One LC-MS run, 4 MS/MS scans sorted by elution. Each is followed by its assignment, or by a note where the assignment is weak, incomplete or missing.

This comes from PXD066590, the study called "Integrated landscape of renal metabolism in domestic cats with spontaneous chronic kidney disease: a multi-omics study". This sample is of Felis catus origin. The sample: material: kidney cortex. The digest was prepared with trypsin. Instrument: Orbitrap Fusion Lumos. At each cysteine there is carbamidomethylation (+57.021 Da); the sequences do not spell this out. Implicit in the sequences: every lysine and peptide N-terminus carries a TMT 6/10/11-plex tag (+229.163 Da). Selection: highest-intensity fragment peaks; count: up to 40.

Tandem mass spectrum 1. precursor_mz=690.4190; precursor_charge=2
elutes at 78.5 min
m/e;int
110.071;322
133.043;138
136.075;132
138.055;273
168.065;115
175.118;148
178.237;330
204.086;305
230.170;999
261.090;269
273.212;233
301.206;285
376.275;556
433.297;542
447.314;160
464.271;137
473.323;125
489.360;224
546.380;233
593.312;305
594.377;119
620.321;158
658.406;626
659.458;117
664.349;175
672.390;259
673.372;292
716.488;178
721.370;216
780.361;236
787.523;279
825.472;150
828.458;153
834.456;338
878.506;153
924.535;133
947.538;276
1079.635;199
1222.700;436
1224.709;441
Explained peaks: 376.275: y1, 433.297: y2, 546.380: y3, 659.458: y4, 716.488: y5, 787.523: y6, 1079.635: y8, 301.206: b1, 464.271: b2, 593.312: b3, 664.349: b4, 721.370: b5, 834.456: b6, 947.538: b7, 273.212: a1, 136.075: imm. Y, 230.170: cleaved tag
What it could be:
1. AYEAGLIGK - 99%
Share of listed intensity explained: 48% | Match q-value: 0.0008 | Specificity: one end was not made by the enzyme | Order taken from the database: none

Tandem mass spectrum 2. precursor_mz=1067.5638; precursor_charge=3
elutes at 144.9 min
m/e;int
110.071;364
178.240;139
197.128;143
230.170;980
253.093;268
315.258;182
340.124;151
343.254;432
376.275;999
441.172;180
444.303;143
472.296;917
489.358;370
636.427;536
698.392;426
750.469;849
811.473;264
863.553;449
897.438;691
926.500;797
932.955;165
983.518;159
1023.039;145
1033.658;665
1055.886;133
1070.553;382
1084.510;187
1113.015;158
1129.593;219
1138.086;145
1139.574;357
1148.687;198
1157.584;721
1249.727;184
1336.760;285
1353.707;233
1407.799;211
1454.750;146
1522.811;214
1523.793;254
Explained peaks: 376.275: y1, 489.358: y2, 636.427: y3, 750.469: y4, 863.553: y5, 1033.658: y7, 1148.687: y8, 1249.727: y9, 1336.760: y10, 1407.799: y11, 1138.086: y20(2+), 343.254: b1, 472.296: b2, 698.392: b4, 811.473: b5, 926.500: b6, 983.518: b7, 1070.553: b8, 1157.584: b9, 1353.707: b11, 1454.750: b12, 897.438: b15(2+), 932.955: b16(2+), 1084.510: b19(2+), 1113.015: b20(2+), 1139.574: b9-H2O, 315.258: a1, 444.303: a2, 1129.593: a9, 197.128: int(PV), 253.093: int(HD), 340.124: int(SHD), 441.172: int(TSHD), 110.071: imm. H, 230.170: cleaved tag
What it could be:
1. IEPELDGSSPVTSHDASTN[Deamidated]GLINFIK - 99%
Share of listed intensity explained: 94% | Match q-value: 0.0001 | Order taken from the database: P3-E4, P10-V11, S13-D15

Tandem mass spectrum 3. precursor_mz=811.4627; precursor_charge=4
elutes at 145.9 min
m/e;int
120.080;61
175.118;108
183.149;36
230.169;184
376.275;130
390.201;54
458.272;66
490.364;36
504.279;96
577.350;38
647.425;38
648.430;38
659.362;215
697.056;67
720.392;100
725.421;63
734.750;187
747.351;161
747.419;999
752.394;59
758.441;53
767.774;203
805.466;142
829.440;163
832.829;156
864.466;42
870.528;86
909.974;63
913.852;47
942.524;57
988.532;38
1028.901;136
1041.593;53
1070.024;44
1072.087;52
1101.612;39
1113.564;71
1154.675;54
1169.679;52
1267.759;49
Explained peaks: 175.118: y1, 504.279: y4, 829.440: y7, 942.524: y8, 1041.593: y9, 1154.675: y10, 1267.759: y11, 870.528: y13(2+), 832.829: y18(3+), 390.201: b1, 747.351: b4, 752.394: b9(2+), 988.532: b11(2+), 659.362: b11(3+), 697.056: b12(3+), 1101.612: b13(2+), 734.750: b13(3+), 767.774: b14(3+), 805.466: b15(3+), 913.852: b18(3+), 230.169: cleaved tag
What it could be:
1. CLEN[Deamidated]GNLKDKDILVLPLDLTDR - 85%
Share of listed intensity explained: 51% | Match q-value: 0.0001 | Order taken from the database: L2-N4, G5-D9, K10-D11, P16-D18, L19-D21

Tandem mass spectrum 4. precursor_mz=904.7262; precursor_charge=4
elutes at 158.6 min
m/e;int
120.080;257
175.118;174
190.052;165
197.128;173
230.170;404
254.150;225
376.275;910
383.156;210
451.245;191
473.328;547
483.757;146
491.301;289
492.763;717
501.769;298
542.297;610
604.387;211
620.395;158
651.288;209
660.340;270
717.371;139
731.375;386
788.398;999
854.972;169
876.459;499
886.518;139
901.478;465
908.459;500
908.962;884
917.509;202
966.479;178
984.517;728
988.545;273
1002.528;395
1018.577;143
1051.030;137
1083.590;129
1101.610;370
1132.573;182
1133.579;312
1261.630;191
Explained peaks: 376.275: y1, 491.301: y2, 604.387: y3, 717.371: y10(2+), 908.459: y14(2+), 1051.030: y17(2+), 660.340: b4, 731.375: b5, 788.398: b6, 901.478: b7, 1002.528: b8, 917.509: y6-CH4SO, 988.545: y7-CH4SO, 876.459: y14-CH4SO(2+), 984.517: b8-H2O, 1083.590: b9-H2O, 651.288: int(PGLDHM), 230.170: cleaved tag, 908.962: y14(2+) M+1
What it could be:
1. SVEDAGITVIGELGLDPGLDHMLAM[Oxidation]ETIDK with an M+2 precursor - 75%
2. SVEDAGITVIGELGLDPGLDHM[Oxidation]LAMETIDK with an M+2 precursor - 15%